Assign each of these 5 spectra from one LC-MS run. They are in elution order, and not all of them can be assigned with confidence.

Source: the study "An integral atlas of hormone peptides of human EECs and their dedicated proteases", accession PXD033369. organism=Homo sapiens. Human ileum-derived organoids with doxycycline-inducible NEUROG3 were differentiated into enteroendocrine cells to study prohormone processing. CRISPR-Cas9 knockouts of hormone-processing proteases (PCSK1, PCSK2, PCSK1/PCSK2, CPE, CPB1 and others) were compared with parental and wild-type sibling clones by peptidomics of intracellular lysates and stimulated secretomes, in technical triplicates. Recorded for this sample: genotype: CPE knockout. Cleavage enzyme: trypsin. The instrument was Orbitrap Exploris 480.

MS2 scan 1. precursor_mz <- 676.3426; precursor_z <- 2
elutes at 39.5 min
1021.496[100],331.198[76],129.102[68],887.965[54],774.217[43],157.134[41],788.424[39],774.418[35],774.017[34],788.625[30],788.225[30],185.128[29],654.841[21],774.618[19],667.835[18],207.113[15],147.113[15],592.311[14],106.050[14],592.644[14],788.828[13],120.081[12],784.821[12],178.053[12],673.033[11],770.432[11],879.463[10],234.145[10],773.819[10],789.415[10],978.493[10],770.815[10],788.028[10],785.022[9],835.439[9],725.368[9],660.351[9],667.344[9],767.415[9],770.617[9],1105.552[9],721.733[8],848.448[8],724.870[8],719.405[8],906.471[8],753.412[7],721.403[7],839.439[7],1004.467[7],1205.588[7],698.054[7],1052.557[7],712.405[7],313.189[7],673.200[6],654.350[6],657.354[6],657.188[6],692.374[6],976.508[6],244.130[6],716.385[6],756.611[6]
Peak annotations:
147.11: y1
234.15: y2
331.20: y3
660.35: y6
906.47: b7
1021.50: b8
1205.59: b10
313.19: y3-H2O
1004.47: b8-NH3
129.10: a1
667.34: prec-H2O^2
667.84: prec-NH3^2
Proposed sequence: (+43.01)-IRYESLTDPSK
Match probability: 50%

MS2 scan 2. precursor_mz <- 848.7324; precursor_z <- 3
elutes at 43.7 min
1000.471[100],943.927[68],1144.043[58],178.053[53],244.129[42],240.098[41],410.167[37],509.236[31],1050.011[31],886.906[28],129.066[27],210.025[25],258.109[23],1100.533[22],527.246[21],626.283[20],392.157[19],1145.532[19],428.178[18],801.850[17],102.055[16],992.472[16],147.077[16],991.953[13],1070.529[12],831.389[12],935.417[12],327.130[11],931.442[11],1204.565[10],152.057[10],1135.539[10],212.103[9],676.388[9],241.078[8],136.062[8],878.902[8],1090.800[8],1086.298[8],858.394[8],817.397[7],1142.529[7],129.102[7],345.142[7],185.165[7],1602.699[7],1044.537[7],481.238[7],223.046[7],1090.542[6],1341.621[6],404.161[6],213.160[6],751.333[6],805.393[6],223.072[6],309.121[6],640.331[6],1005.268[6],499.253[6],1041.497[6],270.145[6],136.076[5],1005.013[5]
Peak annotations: no ion series assigned
Proposed sequence: unidentified

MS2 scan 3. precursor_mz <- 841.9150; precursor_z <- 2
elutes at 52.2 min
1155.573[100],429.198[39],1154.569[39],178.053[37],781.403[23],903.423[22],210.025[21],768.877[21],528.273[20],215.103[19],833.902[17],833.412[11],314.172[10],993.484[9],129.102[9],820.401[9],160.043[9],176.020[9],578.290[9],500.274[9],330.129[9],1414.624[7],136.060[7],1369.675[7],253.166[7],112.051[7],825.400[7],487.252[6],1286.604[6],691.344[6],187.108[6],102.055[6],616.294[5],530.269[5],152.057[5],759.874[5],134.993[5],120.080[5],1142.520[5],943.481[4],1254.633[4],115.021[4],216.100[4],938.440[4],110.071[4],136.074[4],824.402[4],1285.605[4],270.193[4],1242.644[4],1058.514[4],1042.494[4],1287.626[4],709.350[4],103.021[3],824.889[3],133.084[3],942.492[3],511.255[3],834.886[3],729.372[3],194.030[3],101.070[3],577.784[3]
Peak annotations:
487.25: y5
616.29: y6
729.37: y7
943.48: y9
1058.51: y10
1155.57: y11
578.29: y11^2
1254.63: y12
1369.68: y13
215.10: b2
314.17: b3
429.20: b4
528.27: b5
129.10: y1-H2O
187.11: a2
500.27: a5
833.41: prec-NH3^2
330.13: int DVD
102.06: Imm-E
Proposed sequence: VDVDVPDVN(+0.98)IEGPDAK
Match probability: 95%
Mods: deamidation on N9
Formula: C72H115N17O29

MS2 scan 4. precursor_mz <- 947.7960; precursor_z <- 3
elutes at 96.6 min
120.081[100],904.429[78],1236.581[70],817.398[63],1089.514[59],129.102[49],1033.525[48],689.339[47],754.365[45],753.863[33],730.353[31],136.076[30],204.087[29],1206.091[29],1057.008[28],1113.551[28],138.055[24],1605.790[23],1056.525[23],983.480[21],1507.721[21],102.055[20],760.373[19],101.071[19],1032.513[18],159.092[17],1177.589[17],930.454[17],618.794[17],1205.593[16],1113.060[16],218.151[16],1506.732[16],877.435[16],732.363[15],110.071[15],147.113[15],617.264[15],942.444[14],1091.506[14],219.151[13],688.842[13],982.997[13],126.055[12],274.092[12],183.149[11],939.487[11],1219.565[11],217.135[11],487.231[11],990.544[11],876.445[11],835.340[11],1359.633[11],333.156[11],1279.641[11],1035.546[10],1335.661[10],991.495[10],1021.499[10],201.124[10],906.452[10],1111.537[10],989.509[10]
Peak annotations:
147.11: y1
218.15: y2
689.34: y6
760.37: y7
817.40: y8
904.43: y9
1089.51: y11
1236.58: y12
618.79: y12^2
1335.66: y13
1113.06: y20^2
1205.59: y22^2
617.26: b6
730.35: b7
877.44: b8
1033.53: b9
1359.63: b12
1506.73: b13
753.86: b13^2
1605.79: b14
1219.57: b23^2
129.10: y1-H2O
201.12: y2-NH3
1113.55: b10-NH3
333.16: int FGQ
101.07: Imm-Q
120.08: Imm-F
159.09: Imm-W
754.37: b13^2+i
1206.09: y22^2+i
Proposed sequence: (+43.01)-SGPFGQIFRPDNFVFGQSGAGNNWAK
Match probability: 70%

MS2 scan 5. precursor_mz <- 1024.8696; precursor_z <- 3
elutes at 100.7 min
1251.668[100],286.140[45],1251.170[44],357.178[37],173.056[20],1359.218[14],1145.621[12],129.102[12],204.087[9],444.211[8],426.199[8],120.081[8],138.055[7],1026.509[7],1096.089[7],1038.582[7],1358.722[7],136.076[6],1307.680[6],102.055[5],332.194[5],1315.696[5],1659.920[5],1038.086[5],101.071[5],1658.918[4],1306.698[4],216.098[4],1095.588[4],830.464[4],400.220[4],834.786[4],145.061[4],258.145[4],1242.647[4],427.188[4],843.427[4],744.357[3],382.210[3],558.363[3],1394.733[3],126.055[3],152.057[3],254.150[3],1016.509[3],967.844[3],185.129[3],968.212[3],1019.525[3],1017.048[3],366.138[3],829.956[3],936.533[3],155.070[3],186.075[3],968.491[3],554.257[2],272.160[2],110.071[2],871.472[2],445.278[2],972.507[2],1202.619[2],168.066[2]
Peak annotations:
332.19: y3
445.28: y4
558.36: y5
1145.62: y10
1658.92: y16
829.96: y16^2
1038.09: y20^2
1095.59: y21^2
1251.17: y24^2
1358.72: y26^2
173.06: b1
286.14: b2
357.18: b3
444.21: b4
129.10: y1-H2O
1242.65: y24-NH3^2
1306.70: y25-NH3^2
426.20: b4-H2O
554.26: b5-H2O
145.06: a1
258.15: a2
185.13: int LA
216.10: int SQ
254.15: int LAS-H2O
272.16: int LAS
400.22: int LASQ
101.07: Imm-Q
102.06: Imm-E
120.08: Imm-F
830.46: y16^2+i
1038.58: y20^2+i
1096.09: y21^2+i
1251.67: y24^2+i
1359.22: y26^2+i
1659.92: y16+i
Proposed sequence: (+43.01)-ELASQPDVDGFLVGGASLKPEFVDIINAK
Match probability: 40%